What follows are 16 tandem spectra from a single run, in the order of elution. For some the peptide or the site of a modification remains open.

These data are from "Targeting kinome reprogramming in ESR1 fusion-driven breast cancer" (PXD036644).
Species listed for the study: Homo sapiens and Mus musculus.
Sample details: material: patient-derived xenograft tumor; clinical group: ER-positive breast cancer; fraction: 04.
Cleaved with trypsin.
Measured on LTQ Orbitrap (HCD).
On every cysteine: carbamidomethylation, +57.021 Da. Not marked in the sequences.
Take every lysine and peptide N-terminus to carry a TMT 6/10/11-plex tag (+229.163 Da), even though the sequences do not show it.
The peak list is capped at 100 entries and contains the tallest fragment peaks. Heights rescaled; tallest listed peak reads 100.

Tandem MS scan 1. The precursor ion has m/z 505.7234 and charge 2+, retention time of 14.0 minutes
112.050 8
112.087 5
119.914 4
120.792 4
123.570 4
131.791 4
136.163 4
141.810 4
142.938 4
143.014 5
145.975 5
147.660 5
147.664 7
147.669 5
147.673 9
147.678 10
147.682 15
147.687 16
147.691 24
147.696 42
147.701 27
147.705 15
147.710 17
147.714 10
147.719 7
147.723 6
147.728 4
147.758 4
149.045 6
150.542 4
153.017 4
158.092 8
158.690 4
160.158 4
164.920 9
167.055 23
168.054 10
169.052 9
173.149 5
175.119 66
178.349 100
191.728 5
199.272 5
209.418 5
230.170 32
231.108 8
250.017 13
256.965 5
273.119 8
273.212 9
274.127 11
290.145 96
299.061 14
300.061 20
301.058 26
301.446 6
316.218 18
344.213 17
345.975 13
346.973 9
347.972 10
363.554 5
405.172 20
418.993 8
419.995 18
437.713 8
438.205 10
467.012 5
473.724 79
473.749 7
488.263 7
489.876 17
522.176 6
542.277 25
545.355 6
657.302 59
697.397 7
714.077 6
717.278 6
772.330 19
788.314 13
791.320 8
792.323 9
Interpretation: no confident match

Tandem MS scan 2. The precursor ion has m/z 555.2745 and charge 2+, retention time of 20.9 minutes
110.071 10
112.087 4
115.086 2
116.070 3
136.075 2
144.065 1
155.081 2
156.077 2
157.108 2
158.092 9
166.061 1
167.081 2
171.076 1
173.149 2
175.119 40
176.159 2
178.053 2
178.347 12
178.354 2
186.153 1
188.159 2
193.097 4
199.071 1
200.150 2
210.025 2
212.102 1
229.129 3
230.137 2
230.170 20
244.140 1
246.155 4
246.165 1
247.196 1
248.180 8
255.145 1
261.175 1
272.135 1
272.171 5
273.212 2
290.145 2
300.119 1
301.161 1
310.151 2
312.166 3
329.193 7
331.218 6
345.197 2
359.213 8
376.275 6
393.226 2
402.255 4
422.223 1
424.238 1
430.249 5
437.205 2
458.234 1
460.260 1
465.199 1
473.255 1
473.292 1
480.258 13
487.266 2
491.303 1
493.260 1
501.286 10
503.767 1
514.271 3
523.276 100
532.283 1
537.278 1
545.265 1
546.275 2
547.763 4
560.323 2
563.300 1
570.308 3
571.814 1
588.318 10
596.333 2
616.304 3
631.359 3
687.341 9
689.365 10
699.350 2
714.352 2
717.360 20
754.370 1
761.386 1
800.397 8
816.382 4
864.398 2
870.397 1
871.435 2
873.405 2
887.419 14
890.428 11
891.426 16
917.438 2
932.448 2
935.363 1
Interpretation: EAASEM[+15.9949]AR (90%)
Formula: C41[13C]4H77N12[15N]O17S
Backbone bonds with an ion: 7 of 7
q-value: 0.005
Protein match: Cullin-9 (CUL9, Q8IWT3)
Organism: Homo sapiens
Residues the ladder does not order: none
Annotation:
* 175.119 = y(1) +R
* 246.155 = y(2) +A
* 359.213 = b(1) +E
* 430.249 = b(2) +A
* 501.286 = b(3) +A
* 588.318 = b(4) +S
* 717.360 = b(5) +E
* 864.398 = b(6) +M[+15.9949]
* 157.108 = y(1)-18
* 158.092 = y(1)-17
* 229.129 = y(2)-17
* 329.193 = y(3)-64
* 458.234 = y(4)-64
* 545.265 = y(5)-64
* 616.304 = y(6)-64
* 687.341 = y(7)-64
* 570.308 = b(4)-18
* 699.350 = b(5)-18
* 800.397 = b(6)-64
* 871.435 = b(7)-64
* 331.218 = a(1)
* 402.255 = a(2)
* 473.292 = a(3)
* 560.323 = a(4)
* 689.365 = a(5)
* 523.276 = prec-64(2+)
* 546.275 = prec-18(2+)
* 112.087 = immonium R-17
* 230.170 = intact tag

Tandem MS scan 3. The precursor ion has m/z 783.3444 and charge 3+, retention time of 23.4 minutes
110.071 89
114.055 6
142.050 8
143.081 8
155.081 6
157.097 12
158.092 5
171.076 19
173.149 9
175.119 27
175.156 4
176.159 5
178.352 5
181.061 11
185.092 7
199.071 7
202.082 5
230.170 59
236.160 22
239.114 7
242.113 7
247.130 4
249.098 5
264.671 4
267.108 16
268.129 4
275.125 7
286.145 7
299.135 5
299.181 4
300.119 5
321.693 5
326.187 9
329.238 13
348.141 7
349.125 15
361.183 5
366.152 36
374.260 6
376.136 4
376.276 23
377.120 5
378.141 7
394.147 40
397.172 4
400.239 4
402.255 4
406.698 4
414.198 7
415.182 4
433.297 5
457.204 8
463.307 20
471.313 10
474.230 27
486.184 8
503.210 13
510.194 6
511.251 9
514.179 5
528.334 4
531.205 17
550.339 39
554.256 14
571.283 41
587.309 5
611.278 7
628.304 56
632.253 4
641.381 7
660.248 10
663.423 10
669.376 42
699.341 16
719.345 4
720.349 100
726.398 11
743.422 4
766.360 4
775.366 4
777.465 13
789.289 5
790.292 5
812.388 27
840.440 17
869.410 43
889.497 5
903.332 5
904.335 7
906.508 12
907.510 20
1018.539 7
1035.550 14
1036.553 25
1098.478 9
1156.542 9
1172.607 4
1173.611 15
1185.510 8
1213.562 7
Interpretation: no confident match

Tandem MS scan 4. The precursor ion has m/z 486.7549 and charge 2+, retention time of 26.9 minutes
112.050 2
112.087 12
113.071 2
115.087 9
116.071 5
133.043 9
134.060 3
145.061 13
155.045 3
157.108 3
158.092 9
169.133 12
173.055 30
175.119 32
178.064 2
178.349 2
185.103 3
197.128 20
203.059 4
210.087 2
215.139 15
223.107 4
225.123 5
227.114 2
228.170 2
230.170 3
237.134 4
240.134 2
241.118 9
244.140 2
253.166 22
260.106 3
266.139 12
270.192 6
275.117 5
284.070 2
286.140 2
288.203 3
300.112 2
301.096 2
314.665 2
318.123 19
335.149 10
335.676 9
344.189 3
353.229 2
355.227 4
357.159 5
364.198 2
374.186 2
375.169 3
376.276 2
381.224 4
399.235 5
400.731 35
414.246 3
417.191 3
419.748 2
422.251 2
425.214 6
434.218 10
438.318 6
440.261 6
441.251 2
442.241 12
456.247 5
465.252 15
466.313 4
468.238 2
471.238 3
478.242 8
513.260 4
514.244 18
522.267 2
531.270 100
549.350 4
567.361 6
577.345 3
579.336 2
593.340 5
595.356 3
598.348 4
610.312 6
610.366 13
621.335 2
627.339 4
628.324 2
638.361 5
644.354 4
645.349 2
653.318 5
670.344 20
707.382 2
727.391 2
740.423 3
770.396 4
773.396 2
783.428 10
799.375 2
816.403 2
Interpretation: unassigned

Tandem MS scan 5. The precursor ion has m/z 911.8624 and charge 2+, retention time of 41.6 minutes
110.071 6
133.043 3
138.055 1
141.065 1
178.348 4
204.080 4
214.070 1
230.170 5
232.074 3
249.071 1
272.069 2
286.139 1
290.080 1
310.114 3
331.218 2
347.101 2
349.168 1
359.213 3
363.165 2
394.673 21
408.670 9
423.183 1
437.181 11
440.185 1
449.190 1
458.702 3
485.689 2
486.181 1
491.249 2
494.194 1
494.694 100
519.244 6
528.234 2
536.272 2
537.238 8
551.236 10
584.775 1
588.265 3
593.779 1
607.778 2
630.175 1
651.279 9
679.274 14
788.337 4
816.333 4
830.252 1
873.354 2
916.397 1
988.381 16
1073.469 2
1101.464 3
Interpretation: no confident match

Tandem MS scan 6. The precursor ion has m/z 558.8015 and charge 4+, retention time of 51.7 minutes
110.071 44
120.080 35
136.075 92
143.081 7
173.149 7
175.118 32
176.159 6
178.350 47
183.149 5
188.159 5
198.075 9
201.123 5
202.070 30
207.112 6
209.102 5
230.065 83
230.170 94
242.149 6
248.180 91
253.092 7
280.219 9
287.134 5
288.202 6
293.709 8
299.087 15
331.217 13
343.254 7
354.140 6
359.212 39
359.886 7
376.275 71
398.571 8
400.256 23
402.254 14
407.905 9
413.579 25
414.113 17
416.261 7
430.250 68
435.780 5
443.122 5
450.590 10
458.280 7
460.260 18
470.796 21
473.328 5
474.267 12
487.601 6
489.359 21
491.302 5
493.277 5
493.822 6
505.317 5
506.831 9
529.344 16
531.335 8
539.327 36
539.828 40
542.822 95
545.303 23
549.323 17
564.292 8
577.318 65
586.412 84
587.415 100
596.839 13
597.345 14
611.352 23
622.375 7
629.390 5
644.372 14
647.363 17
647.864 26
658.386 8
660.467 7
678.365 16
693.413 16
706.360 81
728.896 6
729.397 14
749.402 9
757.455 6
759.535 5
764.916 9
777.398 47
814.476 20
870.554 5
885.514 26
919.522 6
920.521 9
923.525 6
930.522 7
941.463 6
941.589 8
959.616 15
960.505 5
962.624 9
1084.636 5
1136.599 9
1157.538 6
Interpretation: unknown

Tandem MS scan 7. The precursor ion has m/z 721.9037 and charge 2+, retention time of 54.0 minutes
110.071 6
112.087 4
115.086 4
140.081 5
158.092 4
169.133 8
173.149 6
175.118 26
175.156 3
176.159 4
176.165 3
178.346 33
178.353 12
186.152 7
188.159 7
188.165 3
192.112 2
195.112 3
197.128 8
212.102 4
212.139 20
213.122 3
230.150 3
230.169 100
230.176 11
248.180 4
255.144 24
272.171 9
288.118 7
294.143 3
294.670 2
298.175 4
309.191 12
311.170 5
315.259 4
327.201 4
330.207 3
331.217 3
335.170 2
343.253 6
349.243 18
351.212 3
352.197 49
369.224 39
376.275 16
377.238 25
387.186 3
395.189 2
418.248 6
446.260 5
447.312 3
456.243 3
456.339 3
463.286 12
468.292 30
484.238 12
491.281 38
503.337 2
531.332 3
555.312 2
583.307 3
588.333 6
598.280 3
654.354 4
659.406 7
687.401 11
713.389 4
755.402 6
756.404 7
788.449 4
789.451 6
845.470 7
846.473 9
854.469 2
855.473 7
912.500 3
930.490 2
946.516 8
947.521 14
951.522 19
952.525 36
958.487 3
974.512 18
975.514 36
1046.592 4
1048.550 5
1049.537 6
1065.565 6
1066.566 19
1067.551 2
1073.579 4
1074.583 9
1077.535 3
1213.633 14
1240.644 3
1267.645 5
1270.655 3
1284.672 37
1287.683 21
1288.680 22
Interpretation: no reliable match
Some peaks fit a peptide that may have been co-isolated: FNPVTGEVPPR, charge 2, m/z 721.40; its peaks: y(1) 175.118, y(2) 272.171, y(3) 369.224, y(4) 468.292, b(2) 491.281, b(3) 588.333, y(6) 654.354, b(4) 687.401, y(7) 755.402, b(5) 788.449, b(6) 845.470, y(8) 854.469, y(9) 951.522, b(7) 974.512, y(10) 1065.565, b(8) 1073.579

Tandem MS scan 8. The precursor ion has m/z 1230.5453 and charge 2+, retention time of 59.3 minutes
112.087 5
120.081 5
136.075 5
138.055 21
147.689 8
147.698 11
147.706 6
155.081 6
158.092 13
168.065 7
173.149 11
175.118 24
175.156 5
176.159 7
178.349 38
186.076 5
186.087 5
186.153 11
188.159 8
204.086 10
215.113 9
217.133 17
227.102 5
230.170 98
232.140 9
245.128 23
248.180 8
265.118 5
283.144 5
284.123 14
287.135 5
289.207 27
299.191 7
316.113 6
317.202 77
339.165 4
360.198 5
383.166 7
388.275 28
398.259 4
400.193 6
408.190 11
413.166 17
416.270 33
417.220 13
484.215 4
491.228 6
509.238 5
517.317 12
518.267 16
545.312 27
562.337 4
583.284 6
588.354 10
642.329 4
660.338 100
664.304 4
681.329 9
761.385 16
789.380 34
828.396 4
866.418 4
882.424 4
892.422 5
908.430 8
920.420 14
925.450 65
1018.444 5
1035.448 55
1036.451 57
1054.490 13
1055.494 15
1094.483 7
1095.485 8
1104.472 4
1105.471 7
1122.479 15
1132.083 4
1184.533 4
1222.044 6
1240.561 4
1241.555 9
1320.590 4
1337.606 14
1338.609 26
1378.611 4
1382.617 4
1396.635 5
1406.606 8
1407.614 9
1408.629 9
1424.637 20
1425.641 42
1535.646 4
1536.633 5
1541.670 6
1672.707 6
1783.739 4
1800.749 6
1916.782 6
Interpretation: unknown

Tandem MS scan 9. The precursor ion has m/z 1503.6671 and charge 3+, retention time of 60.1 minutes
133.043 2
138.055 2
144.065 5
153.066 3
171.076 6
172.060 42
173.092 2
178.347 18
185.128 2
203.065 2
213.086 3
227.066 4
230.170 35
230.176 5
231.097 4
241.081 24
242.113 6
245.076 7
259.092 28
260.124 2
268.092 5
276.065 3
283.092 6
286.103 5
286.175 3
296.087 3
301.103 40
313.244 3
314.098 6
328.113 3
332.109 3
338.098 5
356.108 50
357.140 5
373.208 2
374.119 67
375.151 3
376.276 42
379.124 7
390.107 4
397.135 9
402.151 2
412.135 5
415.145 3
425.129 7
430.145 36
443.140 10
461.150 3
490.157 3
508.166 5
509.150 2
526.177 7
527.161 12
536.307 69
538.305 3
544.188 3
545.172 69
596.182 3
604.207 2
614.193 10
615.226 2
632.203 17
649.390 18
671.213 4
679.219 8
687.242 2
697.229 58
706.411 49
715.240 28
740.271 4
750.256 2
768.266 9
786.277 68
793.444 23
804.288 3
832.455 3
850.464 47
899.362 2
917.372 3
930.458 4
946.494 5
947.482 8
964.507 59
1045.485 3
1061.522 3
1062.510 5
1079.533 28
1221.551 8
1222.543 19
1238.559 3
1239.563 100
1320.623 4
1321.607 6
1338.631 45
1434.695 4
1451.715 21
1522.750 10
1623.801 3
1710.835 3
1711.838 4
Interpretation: unknown

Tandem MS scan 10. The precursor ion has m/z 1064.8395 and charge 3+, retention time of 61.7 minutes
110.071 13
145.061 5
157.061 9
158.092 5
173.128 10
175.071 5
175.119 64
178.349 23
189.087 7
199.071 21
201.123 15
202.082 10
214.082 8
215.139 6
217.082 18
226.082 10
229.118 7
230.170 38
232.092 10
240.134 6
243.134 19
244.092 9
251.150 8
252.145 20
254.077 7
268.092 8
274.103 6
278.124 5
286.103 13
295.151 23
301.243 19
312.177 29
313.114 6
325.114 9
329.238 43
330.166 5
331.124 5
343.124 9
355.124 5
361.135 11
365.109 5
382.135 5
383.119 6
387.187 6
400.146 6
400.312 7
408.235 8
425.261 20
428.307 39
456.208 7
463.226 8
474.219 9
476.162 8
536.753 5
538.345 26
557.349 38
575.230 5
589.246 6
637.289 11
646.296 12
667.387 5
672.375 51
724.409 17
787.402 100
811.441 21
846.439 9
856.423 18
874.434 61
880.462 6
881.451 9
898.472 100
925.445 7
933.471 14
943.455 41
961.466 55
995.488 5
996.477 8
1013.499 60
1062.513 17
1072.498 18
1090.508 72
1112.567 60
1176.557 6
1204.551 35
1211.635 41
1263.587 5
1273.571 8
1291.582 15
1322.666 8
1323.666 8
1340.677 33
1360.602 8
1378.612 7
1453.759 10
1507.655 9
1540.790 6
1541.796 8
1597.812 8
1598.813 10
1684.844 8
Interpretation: not identified
Some peaks fit a peptide that may have been co-isolated: VVEDDSSENSSESGSLEVVDSSGEIIHR, charge 3, m/z 1064.51; its peaks: y(1) 175.119, y(2) 312.177, y(3) 425.261, b(2) 428.307, y(4) 538.345, b(3) 557.349, y(5) 667.387, b(4) 672.375, y(6) 724.409, b(5) 787.402, y(7) 811.441, b(6) 874.434, y(8) 898.472, b(7) 961.466, y(9) 1013.499, b(8) 1090.508, y(10) 1112.567, b(9) 1204.551, y(11) 1211.635, b(10) 1291.582, y(12) 1340.677, b(11) 1378.612, y(13) 1453.759, b(12) 1507.655, y(14) 1540.790, y(15) 1597.812, y(16) 1684.844

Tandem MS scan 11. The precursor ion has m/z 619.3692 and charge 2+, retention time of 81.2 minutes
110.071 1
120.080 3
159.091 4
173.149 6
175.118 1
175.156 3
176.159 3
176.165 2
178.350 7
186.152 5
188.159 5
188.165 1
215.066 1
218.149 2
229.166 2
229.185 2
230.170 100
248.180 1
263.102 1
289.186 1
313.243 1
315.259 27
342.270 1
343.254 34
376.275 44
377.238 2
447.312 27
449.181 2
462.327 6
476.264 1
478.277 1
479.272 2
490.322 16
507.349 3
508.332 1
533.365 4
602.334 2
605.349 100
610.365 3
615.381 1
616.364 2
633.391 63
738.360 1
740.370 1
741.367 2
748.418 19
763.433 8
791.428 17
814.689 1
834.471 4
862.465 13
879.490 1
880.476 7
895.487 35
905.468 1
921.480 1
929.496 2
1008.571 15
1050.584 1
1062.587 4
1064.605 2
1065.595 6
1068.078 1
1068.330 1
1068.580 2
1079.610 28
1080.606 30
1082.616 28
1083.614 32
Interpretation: not identified

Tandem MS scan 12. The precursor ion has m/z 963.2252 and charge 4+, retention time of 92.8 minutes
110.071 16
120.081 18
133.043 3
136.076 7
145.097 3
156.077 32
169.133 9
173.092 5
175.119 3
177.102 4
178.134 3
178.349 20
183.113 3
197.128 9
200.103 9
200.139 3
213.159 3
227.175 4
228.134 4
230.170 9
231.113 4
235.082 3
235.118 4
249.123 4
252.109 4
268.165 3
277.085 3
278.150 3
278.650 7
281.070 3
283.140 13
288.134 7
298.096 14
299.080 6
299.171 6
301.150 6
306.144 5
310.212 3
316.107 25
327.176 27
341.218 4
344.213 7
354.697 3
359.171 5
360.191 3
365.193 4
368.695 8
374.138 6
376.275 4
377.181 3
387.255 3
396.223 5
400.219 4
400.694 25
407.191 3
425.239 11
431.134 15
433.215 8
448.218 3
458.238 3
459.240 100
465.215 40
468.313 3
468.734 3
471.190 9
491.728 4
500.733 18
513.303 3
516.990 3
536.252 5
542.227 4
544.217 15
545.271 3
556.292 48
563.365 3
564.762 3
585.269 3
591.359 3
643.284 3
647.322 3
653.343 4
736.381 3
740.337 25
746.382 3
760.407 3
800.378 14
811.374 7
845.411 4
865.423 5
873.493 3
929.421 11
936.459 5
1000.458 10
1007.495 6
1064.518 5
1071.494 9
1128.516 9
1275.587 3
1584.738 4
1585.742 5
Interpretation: no confident match

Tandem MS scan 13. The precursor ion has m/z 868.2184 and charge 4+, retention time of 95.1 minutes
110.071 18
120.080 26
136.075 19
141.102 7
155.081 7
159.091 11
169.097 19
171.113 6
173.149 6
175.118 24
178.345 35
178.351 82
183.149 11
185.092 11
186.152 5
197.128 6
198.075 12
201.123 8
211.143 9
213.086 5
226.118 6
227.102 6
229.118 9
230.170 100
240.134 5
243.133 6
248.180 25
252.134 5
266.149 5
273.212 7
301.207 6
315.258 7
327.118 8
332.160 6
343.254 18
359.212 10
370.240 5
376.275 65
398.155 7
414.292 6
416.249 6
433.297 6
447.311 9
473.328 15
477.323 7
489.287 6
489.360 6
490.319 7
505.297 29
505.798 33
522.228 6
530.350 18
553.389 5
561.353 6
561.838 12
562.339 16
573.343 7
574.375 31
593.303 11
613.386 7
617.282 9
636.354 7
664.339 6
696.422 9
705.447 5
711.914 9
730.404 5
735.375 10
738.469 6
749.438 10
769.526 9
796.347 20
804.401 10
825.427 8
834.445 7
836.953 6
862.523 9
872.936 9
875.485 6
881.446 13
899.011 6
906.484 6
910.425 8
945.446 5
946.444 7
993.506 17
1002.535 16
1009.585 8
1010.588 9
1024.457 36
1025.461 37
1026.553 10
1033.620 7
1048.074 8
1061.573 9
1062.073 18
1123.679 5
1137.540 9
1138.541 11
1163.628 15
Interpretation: none found

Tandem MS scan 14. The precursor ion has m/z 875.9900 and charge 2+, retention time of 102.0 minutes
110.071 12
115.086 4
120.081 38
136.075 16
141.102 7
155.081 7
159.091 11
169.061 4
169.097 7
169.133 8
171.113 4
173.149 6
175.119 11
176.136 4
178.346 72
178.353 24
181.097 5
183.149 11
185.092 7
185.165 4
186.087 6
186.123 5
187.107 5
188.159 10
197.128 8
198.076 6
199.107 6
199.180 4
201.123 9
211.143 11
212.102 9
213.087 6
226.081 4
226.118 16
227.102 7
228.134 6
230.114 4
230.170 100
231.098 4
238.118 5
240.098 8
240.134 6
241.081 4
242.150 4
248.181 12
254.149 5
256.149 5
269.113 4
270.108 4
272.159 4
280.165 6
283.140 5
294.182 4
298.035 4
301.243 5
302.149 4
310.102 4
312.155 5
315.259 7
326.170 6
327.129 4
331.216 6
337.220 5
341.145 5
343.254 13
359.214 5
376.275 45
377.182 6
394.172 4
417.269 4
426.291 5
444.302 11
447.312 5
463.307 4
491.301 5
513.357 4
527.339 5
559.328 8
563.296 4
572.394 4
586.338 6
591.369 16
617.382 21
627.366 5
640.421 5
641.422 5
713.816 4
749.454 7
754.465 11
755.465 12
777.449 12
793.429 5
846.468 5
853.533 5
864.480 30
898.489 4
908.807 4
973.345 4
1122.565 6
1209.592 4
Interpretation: no peptide assigned

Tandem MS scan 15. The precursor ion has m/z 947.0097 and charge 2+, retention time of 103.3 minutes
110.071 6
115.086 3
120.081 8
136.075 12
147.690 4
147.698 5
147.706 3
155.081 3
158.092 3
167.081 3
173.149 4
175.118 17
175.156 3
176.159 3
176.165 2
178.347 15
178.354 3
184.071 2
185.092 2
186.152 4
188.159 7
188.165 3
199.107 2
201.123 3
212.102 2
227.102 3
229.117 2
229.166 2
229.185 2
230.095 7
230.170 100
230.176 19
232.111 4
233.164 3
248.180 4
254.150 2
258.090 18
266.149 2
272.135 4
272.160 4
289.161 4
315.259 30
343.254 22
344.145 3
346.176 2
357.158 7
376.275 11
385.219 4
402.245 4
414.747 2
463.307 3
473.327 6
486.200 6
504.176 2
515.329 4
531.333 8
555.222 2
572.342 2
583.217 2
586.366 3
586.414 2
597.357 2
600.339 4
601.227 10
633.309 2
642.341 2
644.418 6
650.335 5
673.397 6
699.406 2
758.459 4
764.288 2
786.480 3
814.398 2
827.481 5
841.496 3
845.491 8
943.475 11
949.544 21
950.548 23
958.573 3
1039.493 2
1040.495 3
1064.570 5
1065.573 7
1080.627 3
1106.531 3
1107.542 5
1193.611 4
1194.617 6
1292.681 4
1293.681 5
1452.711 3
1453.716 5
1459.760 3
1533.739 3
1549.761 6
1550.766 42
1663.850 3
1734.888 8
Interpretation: no reliable match

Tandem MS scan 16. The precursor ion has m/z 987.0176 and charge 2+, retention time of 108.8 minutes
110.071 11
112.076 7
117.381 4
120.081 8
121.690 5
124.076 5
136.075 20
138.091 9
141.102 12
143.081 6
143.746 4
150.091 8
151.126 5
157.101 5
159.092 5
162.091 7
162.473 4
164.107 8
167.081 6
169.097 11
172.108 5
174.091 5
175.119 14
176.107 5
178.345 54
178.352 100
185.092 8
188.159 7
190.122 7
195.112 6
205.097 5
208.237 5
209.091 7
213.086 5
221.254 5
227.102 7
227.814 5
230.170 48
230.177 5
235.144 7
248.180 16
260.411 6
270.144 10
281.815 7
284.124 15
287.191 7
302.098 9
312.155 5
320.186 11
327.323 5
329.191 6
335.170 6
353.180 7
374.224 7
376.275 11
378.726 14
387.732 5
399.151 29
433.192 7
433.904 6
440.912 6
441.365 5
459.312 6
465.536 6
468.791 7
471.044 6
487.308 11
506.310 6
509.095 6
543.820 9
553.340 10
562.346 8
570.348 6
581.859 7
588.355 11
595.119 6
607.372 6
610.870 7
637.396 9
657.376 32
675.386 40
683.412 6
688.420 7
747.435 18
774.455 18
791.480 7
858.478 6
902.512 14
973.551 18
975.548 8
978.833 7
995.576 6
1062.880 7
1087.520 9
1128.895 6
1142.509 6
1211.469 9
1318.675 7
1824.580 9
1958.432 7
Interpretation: no peptide assigned